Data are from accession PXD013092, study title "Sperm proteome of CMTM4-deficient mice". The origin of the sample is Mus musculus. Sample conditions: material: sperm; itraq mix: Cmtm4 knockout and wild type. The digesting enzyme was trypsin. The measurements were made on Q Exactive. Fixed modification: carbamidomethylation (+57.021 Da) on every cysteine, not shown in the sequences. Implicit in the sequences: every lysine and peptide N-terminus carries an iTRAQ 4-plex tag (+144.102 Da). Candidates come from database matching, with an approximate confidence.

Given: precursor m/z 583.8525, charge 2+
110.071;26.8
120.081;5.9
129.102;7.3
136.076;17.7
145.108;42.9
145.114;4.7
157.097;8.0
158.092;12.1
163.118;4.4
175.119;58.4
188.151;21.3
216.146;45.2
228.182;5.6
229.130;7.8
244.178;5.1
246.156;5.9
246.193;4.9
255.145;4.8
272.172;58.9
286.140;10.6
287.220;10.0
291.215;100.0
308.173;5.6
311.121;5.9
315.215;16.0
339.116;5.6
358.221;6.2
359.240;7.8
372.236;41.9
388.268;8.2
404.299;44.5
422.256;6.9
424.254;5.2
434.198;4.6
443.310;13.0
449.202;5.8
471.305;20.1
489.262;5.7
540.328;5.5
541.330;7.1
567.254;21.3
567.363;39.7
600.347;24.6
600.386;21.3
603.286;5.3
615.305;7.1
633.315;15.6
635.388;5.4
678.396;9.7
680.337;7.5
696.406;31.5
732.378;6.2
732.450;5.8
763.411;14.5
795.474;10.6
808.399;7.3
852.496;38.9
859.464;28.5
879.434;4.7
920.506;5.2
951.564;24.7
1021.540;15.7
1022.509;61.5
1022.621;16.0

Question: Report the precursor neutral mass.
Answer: M = (m/z − 1.00728) × 2 = 1165.690 Da.

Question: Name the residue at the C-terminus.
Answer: Lysine, K.

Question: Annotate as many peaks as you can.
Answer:
y1	291.215
y2	404.299
y3	567.363
y4	696.406
y5	795.474
y6	852.496
y7	951.564
b1	216.146
b2	315.215
b3	372.236
b4	471.305
b5	600.347
b6	763.411
y4-H2O	678.396
a1	188.151
a2	287.220
a4	443.310
int(VG-CO)	129.102
int(VG)	157.097
int(GVE)	286.140
int(GVEY)	449.202
immonium Y	136.076
cleaved tag	145.108

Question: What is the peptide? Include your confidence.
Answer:
  AVGVEYIK 0.99

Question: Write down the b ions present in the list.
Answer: b1, b2, b3, b4, b5 and b6.

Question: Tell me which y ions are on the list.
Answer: y1, y2, y3, y4, y5, y6 and y7.

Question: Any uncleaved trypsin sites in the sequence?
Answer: Count: 0.

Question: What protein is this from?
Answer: Choline dehydrogenase, mitochondrial (Chdh, Q8BJ64), residues 274 to 281.